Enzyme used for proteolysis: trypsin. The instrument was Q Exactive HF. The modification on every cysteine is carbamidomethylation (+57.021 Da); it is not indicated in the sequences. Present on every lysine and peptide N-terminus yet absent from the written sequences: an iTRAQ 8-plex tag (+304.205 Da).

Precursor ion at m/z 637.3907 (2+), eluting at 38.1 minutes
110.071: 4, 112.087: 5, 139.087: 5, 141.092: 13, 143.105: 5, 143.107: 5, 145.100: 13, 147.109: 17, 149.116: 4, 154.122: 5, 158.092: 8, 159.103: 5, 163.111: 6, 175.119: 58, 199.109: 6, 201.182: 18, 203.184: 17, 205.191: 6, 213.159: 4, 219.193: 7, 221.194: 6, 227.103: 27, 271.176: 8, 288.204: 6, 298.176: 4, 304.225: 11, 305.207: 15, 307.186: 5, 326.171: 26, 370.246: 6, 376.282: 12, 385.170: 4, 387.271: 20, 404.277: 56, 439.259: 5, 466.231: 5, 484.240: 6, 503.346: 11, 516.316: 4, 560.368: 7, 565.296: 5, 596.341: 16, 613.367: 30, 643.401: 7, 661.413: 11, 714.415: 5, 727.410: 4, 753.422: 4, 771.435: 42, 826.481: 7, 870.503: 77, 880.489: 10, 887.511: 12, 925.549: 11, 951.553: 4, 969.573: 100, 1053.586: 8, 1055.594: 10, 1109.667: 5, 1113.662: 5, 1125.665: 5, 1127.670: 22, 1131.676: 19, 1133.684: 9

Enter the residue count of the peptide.
It contains 9 residues.

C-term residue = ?
Residue: arginine (R).

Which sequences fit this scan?
VVGTPEVLR, probability 99%

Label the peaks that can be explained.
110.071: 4 none, 112.087: 5 R-NH3 immonium, 139.087: 5 none, 141.092: 13 none, 143.105: 5 none, 143.107: 5 none, 145.100: 13 none, 147.109: 17 none, 149.116: 4 none, 154.122: 5 none, 158.092: 8 y1-NH3, 159.103: 5 none, 163.111: 6 none, 175.119: 58 y1, 199.109: 6 internal-TP, 201.182: 18 none, 203.184: 17 none, 205.191: 6 none, 213.159: 4 internal-VL, 219.193: 7 none, 221.194: 6 none, 227.103: 27 internal-PE, 271.176: 8 y2-NH3, 288.204: 6 y2, 298.176: 4 none, 304.225: 11 none, 305.207: 15 none, 307.186: 5 y5²⁺, 326.171: 26 internal-PEV, 370.246: 6 y3-NH3, 376.282: 12 a1, 385.170: 4 internal-GTPE, 387.271: 20 y3, 404.277: 56 b1, 439.259: 5 none, 466.231: 5 none, 484.240: 6 none, 503.346: 11 b2, 516.316: 4 y4, 560.368: 7 b3, 565.296: 5 none, 596.341: 16 y5-NH3, 613.367: 30 y5, 643.401: 7 b4-H2O, 661.413: 11 b4, 714.415: 5 y6, 727.410: 4 none, 753.422: 4 y7-H2O, 771.435: 42 y7, 826.481: 7 none, 870.503: 77 y8, 880.489: 10 none, 887.511: 12 b6, 925.549: 11 none, 951.553: 4 none, 969.573: 100 none, 1053.586: 8 none, 1055.594: 10 none, 1109.667: 5 none, 1113.662: 5 none, 1125.665: 5 none, 1127.670: 22 none, 1131.676: 19 none, 1133.684: 9 none

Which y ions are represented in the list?
y1, y2, y3, y4, y5, y6, y7 and y8.

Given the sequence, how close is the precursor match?
Since the calculated m/z is 637.3927, the error works out to -3.1 ppm.

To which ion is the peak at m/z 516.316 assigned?
The identity of the m/z 516.316 peak is y4: the last 4 residues (EVLR), charge 1+.